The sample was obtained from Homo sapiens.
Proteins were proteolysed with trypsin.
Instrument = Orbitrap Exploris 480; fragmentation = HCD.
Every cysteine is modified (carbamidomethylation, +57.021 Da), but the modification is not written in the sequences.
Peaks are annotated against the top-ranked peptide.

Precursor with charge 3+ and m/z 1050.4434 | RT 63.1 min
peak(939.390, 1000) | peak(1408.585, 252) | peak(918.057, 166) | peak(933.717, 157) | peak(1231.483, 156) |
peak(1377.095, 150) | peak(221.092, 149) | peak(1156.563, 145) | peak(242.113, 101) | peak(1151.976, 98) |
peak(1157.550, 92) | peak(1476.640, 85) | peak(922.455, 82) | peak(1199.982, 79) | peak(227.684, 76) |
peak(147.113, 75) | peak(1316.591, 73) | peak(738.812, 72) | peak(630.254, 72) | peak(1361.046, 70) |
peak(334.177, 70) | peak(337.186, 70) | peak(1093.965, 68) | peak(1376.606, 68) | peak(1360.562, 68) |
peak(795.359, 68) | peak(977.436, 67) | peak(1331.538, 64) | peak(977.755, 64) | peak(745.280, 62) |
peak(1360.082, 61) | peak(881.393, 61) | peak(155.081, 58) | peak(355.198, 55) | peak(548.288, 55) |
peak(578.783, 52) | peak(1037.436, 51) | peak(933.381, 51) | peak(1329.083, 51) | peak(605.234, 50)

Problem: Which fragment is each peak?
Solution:
147.113  y1
548.288  y4
922.455  y7
1156.563  y9
578.783  y9(2+)
1316.591  y10
1476.640  y11
738.812  y11(2+)
795.359  y12(2+)
881.393  y14(2+)
1093.965  y17(2+)
1231.483  y19(2+)
1331.538  y21(2+)
1360.082  y22(2+)
1408.585  y23(2+)
939.390  y23(3+)
221.092  b2
334.177  b3
242.113  int PGS
355.198  int IPGS
630.254  int PGSICD

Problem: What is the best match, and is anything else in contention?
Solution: YGIPGSICDDYM(ox)ATLCCPHCTLCQIK
Est. probability: 0.99